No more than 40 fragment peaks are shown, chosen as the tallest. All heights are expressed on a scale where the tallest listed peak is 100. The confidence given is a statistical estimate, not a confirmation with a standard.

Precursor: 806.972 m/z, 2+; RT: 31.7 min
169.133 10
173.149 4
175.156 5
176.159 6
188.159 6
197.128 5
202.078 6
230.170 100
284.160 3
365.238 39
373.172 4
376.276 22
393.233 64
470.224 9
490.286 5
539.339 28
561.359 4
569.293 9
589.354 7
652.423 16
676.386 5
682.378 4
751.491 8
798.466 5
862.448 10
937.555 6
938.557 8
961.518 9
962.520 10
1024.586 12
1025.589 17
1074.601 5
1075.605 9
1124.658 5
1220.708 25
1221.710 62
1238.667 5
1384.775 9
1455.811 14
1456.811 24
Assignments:
m/z 376.276: y(1) +K[TMT6plex]
m/z 539.339: y(2) +Y
m/z 652.423: y(3) +I
m/z 751.491: y(4) +V
m/z 937.555: y(6) +GE
m/z 1024.586: y(7) +S
m/z 1220.708: y(9) +PV
m/z 393.233: b(1) +[TMT6plex]-Y
m/z 490.286: b(2) +P
m/z 589.354: b(3) +V
m/z 676.386: b(4) +S
m/z 862.448: b(6) +GE
m/z 961.518: b(7) +V
m/z 1074.601: b(8) +I
m/z 365.238: a(1)
m/z 561.359: a(3)
m/z 169.133: PV-CO internal
m/z 197.128: PV internal
m/z 284.160: PVS internal
m/z 373.172: VSGE internal
m/z 470.224: PVSGE internal
m/z 569.293: PVSGEV internal
m/z 230.170: cleaved tag
m/z 962.520: b(7) isotope
Likeliest peptide: [TMT6plex]-YPVSGEVIYK[TMT6plex] 0.99
Mods: a TMT 6/10/11-plex tag on the N-terminus and a TMT 6/10/11-plex tag on K10
Formula: C71[13C]8H123N13[15N]2O20
Theoretical neutral mass: 1611.9278 Da
Share of listed intensity explained: 69%
From protein: Phosphatidylserine decarboxylase proenzyme (psd, A0A411DRF1)
Location: 106-115
Measured neutral mass: 1611.929 Da

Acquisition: In terms of species, the sample is from Chryseobacterium sp. P567. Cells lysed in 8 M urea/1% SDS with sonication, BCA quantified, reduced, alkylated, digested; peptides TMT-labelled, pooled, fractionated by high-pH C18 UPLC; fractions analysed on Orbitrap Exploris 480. The sample: strain: WX1; material: cells; time: 24 h; medium: doxycycline degradation medium. Proteolysis was carried out with trypsin. Instrument: Orbitrap Exploris 480; fragmentation: HCD.